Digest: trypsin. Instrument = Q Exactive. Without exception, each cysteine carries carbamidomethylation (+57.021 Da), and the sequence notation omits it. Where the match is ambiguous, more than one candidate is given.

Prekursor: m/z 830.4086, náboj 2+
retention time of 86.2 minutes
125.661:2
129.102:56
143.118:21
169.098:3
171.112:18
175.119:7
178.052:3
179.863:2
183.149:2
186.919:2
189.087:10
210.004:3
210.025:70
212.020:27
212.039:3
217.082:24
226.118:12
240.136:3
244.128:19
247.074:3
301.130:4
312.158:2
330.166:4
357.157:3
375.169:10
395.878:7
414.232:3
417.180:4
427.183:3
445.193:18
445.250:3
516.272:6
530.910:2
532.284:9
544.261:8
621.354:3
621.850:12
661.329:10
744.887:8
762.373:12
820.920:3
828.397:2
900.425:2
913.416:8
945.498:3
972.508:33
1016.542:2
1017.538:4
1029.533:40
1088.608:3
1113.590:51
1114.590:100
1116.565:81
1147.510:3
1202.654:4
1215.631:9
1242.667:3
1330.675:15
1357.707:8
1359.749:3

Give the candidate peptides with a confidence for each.
  SELDVSGPLTESGNVR: 90%

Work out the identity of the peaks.
m/z 1116.57: y11
m/z 1029.53: y10
m/z 972.51: y9
m/z 217.08: b2
m/z 244.13: internal VSG
m/z 445.19: b4
m/z 226.12: internal VSG-18
m/z 762.37: y7
m/z 661.33: y6
m/z 189.09: a2
m/z 532.28: y5
m/z 1215.63: y12
m/z 544.26: b5
m/z 175.12: y1
m/z 330.17: b3
m/z 445.25: y4
m/z 427.18: b4-18
m/z 312.16: b3-18
Probable second peptide in the scan: AVMDKPADATLGELAR, charge 2, m/z 829.43; its peaks: b2 171.11, b4 417.18, b8 828.40, y9 945.50, y10 1016.54, y11 1113.59